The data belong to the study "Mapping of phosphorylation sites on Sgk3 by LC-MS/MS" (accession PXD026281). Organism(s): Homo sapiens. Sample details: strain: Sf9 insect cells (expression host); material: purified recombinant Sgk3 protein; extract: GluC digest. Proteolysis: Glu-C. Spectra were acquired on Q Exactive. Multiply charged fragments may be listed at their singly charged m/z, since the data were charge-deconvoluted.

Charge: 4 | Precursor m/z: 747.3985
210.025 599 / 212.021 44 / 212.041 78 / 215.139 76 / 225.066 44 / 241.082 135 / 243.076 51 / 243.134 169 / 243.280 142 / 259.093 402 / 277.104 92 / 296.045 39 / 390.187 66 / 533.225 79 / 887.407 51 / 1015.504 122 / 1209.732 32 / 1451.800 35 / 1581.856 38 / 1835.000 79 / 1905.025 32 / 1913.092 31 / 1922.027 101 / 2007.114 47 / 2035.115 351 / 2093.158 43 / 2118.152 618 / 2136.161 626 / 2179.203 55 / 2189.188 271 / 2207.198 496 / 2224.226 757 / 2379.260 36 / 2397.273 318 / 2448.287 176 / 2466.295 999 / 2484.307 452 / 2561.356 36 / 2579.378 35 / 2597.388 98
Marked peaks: 277.104 (y2) | 390.187 (y3) | 887.407 (b7) | 1015.504 (b8) | 1581.856 (b13) | 1835.000 (b16) | 1922.027 (b17) | 2035.115 (b18) | 2136.161 (b19) | 2207.198 (b20) | 2397.273 (b21) | 2484.307 (b22) | 2597.388 (b23) | 259.093 (y2-H2O) | 2118.152 (b19-H2O) | 2189.188 (b20-H2O) | 2379.260 (b21-H2O) | 2466.295 (b22-H2O) | 2579.378 (b23-H2O) | 2007.114 (a18) | 2179.203 (a20) | 215.139 (int LT) | 243.134 (int LE)
Shortlist:
1. MYDNILHKPLSLRPGVSLTAW(kyn)SILEE (0.40)
Measured neutral mass: 2985.565 Da